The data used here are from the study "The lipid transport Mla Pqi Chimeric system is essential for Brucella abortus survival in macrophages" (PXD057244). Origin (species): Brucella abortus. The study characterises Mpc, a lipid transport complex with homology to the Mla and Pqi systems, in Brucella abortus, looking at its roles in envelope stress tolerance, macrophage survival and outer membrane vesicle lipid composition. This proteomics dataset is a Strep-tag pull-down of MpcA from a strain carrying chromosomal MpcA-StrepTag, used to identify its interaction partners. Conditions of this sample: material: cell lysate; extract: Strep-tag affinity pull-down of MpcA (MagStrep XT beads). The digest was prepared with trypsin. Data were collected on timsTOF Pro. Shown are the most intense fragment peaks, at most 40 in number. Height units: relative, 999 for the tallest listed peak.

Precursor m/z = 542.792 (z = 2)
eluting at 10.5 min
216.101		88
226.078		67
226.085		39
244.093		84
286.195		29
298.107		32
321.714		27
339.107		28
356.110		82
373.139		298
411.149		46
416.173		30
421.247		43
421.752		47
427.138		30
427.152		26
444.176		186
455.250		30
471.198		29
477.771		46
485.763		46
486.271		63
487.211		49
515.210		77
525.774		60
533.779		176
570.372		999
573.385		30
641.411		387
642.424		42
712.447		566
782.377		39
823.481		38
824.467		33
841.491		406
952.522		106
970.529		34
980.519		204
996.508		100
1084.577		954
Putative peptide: NEEAAPGIKR
Estimated confidence: 99%
Also possible: n/a
Modified residues: none; Calculated mass: 1083.5673 Da; Matched intensity: 84%; Backbone bonds with an ion: 6 of 9; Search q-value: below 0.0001; Observed mass: 1083.569 Da; Residues the ladder does not order: P6-I8, K9-R10
Matched peaks: 216.101: a2; 226.085: b2-H2O; 244.093: b2; 356.110: b3-NH3; 373.139: b3; 421.247: y8++; 421.752: y8++ isotope; 427.152: b4-NH3; 444.176: b4; 485.763: y9++; 487.211: a5; 515.210: b5; 533.779: precursor-H2O++; 570.372: y5; 641.411: y6; 712.447: y7; 782.377: b8; 823.481: y8-H2O; 824.467: y8-NH3; 841.491: y8; 952.522: y9-H2O; 970.529: y9; 1084.577: precursor